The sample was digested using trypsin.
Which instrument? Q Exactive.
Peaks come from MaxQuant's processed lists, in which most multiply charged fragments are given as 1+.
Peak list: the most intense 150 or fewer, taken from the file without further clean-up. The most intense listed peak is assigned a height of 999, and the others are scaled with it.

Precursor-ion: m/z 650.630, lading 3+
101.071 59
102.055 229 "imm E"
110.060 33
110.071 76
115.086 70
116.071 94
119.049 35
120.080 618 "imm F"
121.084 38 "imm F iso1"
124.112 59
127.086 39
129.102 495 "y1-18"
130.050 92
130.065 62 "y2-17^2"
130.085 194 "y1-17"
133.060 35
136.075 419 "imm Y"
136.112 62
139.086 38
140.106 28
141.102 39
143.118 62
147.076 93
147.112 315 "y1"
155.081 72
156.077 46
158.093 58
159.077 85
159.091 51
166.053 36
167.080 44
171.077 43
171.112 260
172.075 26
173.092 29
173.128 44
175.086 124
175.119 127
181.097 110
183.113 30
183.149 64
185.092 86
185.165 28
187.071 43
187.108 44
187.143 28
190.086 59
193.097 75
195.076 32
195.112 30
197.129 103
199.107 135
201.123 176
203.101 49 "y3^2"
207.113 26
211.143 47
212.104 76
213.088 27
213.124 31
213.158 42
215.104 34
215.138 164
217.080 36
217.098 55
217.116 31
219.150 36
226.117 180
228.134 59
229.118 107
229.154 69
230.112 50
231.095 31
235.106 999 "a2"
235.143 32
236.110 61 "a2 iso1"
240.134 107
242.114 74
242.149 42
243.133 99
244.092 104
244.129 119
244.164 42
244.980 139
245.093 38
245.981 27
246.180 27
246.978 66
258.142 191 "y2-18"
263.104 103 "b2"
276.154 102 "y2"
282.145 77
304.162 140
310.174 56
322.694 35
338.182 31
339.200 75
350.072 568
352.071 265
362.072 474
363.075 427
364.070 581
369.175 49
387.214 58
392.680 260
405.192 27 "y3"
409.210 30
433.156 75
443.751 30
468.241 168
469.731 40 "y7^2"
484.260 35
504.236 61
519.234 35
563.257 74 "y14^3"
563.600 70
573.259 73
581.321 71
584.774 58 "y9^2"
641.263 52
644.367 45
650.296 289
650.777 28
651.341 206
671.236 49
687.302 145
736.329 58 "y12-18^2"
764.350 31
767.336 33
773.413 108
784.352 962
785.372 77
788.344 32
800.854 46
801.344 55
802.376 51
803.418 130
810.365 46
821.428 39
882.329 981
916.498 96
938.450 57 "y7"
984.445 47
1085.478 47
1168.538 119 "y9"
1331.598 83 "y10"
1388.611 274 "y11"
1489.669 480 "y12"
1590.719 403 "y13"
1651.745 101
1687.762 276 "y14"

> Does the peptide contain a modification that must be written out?
Negative.

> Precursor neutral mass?
1948.868 Da, calculated as (m/z − 1.00728) × 3.

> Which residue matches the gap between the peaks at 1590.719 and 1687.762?
The gap amounts to 97.043; the matching residue is proline (P) at residue mass 97.053.

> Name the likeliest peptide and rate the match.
{"DFPTTGYTEVRYDEEK": "99%"}